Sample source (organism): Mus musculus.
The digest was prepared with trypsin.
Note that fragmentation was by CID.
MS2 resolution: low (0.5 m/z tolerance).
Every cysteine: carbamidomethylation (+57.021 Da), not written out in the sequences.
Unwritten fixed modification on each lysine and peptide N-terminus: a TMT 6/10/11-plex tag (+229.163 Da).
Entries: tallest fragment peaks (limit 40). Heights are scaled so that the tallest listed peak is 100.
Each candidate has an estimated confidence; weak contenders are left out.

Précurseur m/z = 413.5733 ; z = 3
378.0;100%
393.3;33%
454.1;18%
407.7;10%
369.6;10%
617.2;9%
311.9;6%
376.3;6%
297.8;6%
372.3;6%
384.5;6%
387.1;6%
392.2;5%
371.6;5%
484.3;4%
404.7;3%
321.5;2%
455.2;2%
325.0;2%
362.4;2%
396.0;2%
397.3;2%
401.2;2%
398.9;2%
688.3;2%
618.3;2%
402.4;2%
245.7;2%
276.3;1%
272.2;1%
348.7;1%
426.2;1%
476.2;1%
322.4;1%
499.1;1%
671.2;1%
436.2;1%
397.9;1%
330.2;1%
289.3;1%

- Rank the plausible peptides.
  SHPASELLR
How sure: 0.95

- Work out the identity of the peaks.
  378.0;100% ?
393.3;33% y7++
454.1;18% b2+
407.7;10% p-H2O+++
369.6;10% ?
617.2;9% y5+
311.9;6% b4++
376.3;6% ?
297.8;6% ?
372.3;6% ?
384.5;6% ?
387.1;6% ?
392.2;5% ?
371.6;5% ?
484.3;4% ?
404.7;3% ?
321.5;2% ?
455.2;2% b2+ isotope
325.0;2% ?
362.4;2% ?
396.0;2% ?
397.3;2% ?
401.2;2% ?
398.9;2% ?
688.3;2% ?
618.3;2% y5+ isotope
402.4;2% ?
245.7;2% ?
276.3;1% ?
272.2;1% ?
348.7;1% ?
426.2;1% ?
476.2;1% ?
322.4;1% ?
499.1;1% ?
671.2;1% ?
436.2;1% ?
397.9;1% ?
330.2;1% ?
289.3;1% ?